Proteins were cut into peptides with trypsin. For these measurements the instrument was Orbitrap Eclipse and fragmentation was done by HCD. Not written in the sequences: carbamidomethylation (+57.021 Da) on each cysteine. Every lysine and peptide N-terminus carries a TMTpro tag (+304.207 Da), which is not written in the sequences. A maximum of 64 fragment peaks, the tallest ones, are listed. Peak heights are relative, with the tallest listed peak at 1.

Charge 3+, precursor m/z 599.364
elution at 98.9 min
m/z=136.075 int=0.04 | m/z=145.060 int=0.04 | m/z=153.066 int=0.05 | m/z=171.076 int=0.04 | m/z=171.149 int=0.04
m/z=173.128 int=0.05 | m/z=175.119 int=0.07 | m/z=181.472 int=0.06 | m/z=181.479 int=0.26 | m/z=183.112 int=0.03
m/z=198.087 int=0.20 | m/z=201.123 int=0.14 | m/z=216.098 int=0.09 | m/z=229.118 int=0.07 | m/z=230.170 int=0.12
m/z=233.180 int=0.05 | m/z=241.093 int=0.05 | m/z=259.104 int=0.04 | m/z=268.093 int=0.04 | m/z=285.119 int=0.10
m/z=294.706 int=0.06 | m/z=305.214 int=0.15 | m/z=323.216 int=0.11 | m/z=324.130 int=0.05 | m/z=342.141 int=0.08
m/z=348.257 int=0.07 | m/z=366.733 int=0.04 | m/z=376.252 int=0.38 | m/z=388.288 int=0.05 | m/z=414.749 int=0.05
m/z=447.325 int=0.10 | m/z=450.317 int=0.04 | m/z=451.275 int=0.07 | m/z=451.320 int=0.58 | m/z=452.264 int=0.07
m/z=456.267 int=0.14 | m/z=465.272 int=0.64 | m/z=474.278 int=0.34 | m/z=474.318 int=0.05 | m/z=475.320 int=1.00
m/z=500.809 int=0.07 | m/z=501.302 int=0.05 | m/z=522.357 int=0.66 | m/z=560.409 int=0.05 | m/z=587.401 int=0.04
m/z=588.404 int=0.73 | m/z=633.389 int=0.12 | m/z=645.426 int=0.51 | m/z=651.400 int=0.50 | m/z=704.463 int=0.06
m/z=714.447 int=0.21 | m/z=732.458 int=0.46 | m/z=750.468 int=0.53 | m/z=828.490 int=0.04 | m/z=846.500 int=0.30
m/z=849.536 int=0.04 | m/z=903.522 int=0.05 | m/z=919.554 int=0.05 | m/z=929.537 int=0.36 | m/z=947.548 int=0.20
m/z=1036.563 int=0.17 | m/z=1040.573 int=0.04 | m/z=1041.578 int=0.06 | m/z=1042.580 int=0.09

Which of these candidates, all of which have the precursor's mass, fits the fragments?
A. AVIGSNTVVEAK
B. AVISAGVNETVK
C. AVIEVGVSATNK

Answer: A
b and y ions that find a matching peak: 12 for A, 4 for B and 4 for C.

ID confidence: firm
Peak identities: 475.320 is b2, 588.404 is b3, 522.357 is y2, 451.320 is y1, 750.468 is y4, 645.426 is b4, 651.400 is y3, 732.458 is b5, 376.252 is b1, 929.537 is b7-H2O, 846.500 is b6, 714.447 is b5-H2O, 198.087 is internal NT-H2O, 947.548 is b7, 305.214 is tag ion, 201.123 is internal TV, 633.389 is y3-H2O, 447.325 is a2, 216.098 is internal NT, 229.118 is internal VE, 348.257 is a1, 704.463 is a5, 560.409 is a3, 919.554 is a7, 241.093 is internal GSN-H2O, 173.128 is internal TV-CO, 849.536 is y5, 145.060 is internal GS, 366.733 is y4-H2O^2, 828.490 is b6-H2O, 259.104 is internal GSN, 183.112 is internal TV-H2O